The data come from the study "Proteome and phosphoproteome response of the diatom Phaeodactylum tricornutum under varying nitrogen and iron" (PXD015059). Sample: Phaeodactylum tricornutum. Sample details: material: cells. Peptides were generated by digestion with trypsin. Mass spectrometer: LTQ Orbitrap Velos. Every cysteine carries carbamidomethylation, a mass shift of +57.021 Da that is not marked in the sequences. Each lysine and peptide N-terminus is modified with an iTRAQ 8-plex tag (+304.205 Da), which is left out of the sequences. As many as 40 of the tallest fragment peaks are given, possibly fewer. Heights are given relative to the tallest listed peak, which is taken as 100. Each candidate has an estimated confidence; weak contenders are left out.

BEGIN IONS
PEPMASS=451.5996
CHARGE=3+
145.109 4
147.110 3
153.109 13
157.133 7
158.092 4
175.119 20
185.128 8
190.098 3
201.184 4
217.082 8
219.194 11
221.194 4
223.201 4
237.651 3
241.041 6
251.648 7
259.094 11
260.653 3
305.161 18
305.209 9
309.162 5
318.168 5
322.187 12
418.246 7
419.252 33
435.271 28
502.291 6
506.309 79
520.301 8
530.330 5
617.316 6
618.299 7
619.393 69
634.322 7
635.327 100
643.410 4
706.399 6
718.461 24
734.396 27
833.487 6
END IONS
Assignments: {"635.327": "b3+", "506.309": "y4+", "619.393": "y5+", "419.252": "b1+", "435.271": "y3+", "734.396": "b4+", "718.461": "y6+", "175.119": "y1+", "305.161": "y2-NH3+", "322.187": "y2+", "520.301": "b2+", "185.128": "internal-LA", "217.082": "internal-TD", "157.133": "internal-LA-CO", "418.246": "y3-NH3+", "618.299": "b3-NH3+", "617.316": "b3-H2O+", "502.291": "b2-H2O+", "706.399": "a4+", "833.487": "y7+", "158.092": "y1-NH3+"}
Putative IDs:
1) NTDVLALFR | 99%
Error: +0.2 ppm; Cleavages seen: 8 of 8; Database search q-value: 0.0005; From protein: Ribulose bisphosphate carboxylase large chain (rbcL, Q9TK52); Location: 37-45; Organism: Phaeodactylum tricornutum; Measured neutral mass: 1351.777 Da; Order not shown by the fragments: none